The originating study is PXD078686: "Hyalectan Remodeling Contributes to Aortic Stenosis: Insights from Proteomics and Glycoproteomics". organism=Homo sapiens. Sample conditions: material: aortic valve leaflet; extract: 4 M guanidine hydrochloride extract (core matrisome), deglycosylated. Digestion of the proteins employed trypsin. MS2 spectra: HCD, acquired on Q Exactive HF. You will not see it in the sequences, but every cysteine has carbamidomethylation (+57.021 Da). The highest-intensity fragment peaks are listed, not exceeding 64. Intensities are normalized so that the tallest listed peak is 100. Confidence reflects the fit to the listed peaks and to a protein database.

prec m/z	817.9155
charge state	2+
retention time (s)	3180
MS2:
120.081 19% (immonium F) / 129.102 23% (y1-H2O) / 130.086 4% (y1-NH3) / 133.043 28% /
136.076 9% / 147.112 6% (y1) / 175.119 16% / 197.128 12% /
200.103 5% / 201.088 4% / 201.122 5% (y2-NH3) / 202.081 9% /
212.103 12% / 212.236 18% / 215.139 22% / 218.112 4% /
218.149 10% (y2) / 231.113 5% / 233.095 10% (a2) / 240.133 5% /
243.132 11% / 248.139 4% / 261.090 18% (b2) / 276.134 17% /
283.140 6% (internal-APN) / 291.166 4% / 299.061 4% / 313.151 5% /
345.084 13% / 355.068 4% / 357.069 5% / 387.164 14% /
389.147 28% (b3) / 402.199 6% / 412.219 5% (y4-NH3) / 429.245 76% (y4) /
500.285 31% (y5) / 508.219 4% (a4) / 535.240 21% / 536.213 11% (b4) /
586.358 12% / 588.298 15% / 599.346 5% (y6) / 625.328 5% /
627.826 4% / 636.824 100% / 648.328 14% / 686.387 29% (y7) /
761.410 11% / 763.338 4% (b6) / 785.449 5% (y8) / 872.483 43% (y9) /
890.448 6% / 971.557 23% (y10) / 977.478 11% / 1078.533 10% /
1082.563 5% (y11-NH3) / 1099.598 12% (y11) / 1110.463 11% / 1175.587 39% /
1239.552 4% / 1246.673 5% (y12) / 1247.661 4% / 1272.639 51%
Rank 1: MEQFQVSVSVAPNAK
Confidence: 99%
Modifications: none | Elemental formula: C71H115N19O23S | Mass error: +1.9 ppm | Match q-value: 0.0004 | Protein match: Inter-alpha-trypsin inhibitor heavy chain H4 (ITIH4, Q14624) | Location: 125-139 | Species: Homo sapiens | Specificity: one end was not made by the enzyme